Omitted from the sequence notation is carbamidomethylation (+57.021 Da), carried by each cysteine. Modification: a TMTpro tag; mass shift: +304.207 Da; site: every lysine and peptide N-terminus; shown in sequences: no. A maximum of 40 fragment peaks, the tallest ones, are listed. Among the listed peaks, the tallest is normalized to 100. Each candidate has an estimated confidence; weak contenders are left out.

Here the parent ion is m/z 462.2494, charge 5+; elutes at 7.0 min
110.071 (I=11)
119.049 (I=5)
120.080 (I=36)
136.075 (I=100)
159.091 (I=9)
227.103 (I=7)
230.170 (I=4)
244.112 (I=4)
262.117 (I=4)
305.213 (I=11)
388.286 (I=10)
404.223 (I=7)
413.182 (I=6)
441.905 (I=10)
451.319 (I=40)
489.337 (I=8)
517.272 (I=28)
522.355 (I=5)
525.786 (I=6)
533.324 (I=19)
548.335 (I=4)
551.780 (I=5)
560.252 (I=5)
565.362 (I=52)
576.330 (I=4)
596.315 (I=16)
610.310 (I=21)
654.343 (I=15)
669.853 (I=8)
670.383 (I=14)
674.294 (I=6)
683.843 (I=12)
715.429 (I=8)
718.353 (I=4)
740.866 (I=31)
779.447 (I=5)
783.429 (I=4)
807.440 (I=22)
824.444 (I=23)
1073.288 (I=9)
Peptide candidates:
1. LDHHPEWFNVYNK - 99%
Modifications: only the fixed ones | Chemical formula: C96[13C]14H157N23[15N]4O27 | Explained intensity: 76% | Bond coverage: 9 of 12 | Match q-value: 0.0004 | Precursor neutral mass: 2306.211 Da
Assigned peaks: 110.071 [Imm-H] | 120.080 [Imm-F] | 136.075 [Imm-Y] | 159.091 [Imm-W] | 227.103 [int(PE)] | 262.117 [int(FN)] | 305.213 [intact tag] | 404.223 [b4^2+] | 413.182 [int(PEW)] | 451.319 [y1] | 517.272 [b6^2+] | 533.324 [b2] | 548.335 [y2-NH3] | 560.252 [int(PEWF)] | 565.362 [y2] | 610.310 [b7^2+] | 670.383 [b3] | 674.294 [int(PEWFN)] | 683.843 [b8^2+] | 740.866 [b9^2+] | 779.447 [a4] | 807.440 [b4]

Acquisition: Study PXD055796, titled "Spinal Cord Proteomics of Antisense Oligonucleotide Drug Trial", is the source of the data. Species: Homo sapiens. Recorded for this sample: run type: fraction series; material: spinal cord tissue; extract: high-pH reversed-phase peptide fraction; fraction: 05. The protein sample was treated with trypsin for digestion. The measurements used Orbitrap Astral as the mass spectrometer and HCD for fragmentation.